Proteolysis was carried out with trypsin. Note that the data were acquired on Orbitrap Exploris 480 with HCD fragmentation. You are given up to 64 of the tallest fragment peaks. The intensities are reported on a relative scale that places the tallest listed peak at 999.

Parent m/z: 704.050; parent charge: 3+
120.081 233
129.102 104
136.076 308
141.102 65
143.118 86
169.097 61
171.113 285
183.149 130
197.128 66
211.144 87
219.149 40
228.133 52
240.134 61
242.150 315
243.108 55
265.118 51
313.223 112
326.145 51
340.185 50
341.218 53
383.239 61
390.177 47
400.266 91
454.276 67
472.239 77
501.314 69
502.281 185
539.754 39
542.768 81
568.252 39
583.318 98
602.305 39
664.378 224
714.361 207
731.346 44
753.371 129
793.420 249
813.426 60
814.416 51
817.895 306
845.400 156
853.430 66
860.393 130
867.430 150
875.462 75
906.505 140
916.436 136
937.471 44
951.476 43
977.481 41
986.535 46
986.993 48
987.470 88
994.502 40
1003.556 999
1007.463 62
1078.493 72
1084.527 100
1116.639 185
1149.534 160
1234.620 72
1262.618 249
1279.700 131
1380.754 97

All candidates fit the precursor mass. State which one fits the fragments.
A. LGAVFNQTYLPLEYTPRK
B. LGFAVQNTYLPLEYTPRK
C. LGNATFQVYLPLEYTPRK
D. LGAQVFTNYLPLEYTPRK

Pick A, LGAVFNQTYLPLEYTPRK. Matching b and y ions: 14 for A, 12 for B, 11 for C and 12 for D.

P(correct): 99%
Ions assigned:
400.266: y3
501.314: y4
664.378: y5
793.420: y6
906.505: y7
1003.556: y8
502.281: y8²⁺
1116.639: y9
1279.700: y10
1380.754: y11
171.113: b2
242.150: b3
341.218: b4
994.502: b9
129.102: y1-H2O
383.239: y3-NH3
986.535: y8-NH3
813.426: b8-H2O
814.416: b8-NH3
143.118: a2
313.223: a4
183.149: internal-LP-CO
211.144: internal-LP
228.133: internal-GAV
243.108: internal-NQ
265.118: internal-TY
340.185: internal-PLE
390.177: internal-FNQ
120.081: immonium F
136.076: immonium Y